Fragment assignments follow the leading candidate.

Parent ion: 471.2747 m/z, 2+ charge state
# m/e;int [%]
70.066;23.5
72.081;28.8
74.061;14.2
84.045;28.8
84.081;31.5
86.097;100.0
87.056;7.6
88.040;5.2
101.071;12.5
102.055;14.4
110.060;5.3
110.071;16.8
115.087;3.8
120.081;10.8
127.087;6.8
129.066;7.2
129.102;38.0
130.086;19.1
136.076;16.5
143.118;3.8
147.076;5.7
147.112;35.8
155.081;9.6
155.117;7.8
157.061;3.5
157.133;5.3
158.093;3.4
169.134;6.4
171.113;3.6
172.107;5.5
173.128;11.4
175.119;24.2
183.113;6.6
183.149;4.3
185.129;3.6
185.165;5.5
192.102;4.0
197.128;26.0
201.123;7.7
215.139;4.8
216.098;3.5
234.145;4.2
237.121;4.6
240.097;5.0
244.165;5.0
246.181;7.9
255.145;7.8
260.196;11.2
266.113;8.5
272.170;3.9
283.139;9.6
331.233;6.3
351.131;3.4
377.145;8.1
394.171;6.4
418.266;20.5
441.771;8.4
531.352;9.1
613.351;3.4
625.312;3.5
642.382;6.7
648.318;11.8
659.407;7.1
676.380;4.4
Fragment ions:
- 147.112: y1 +K
- 260.196: y2 +L
- 331.233: y3 +A
- 418.266: y4 +S
- 531.352: y5 +L
- 659.407: y6 +Q
- 155.081: b1 +(+26.02)-Q
- 283.139: b2 +Q
- 129.102: y1-H2O
- 130.086: y1-NH3
- 201.123: y4-NH3++
- 642.382: y6-NH3
- 266.113: b2-NH3
- 394.171: b3-NH3
- 127.087: a1
- 255.145: a2
- 84.045: imm. Q-NH3
- 84.081: imm. K-NH3
- 86.097: imm. L/I
- 101.071: imm. Q
Potential peptides: {"(+26.02)-QQQLSALK": "fairly confident"}
Modified residues: an acetaldehyde adduct on the N-terminus | Calculated mass: 940.5342 Da | Precursor error: +0.7 ppm | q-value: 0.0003 | Organism: Mus musculus | Measured neutral mass: 940.535 Da

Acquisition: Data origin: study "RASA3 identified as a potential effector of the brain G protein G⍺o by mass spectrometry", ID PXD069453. Sample organism: Mus musculus. Experimental condition: material: whole brain lysate immunoprecipitate; treatment: control IgG IP; extract: gel plug in-gel tryptic digest. Digest: trypsin. Data were collected on Q Exactive Plus.